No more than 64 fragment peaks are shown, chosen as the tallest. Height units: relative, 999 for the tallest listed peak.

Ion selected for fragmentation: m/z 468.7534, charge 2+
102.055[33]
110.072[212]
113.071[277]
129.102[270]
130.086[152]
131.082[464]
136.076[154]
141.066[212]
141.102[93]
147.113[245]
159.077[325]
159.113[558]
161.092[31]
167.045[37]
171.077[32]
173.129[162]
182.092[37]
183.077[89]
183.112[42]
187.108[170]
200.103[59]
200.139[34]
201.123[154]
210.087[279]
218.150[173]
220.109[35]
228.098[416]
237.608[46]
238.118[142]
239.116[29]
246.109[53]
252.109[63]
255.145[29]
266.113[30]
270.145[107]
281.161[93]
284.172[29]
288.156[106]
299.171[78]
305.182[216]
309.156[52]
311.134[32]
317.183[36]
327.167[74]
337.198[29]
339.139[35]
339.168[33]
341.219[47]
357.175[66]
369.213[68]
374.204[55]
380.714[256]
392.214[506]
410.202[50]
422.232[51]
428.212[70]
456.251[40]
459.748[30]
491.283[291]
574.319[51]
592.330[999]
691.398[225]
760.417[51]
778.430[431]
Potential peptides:
1. [Carbamidomethyl]-TSLSSVSAK 0.80
2. [Carbamidomethyl]-TSLSVSSAK 0.05
Annotated peaks, assuming the first: a1 (131.082), y8 (778.430), b2-H2O (228.098), b1 (159.077), y5 (491.283), y1-H2O (129.102), y8-H2O^2 (380.714), y1 (147.113), y7 (691.398), y3 (305.182), y2 (218.150), y2-NH3 (201.123), y1-NH3 (130.086), y3-NH3 (288.156), b4-H2O (428.212), b2 (246.109), y8-H2O (760.417), y2-H2O (200.139), p-H2O^2 (459.748), y7-H2O^2 (337.198)

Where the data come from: Proteins were cut into peptides with trypsin. Which instrument and fragmentation? Q Exactive HF and HCD.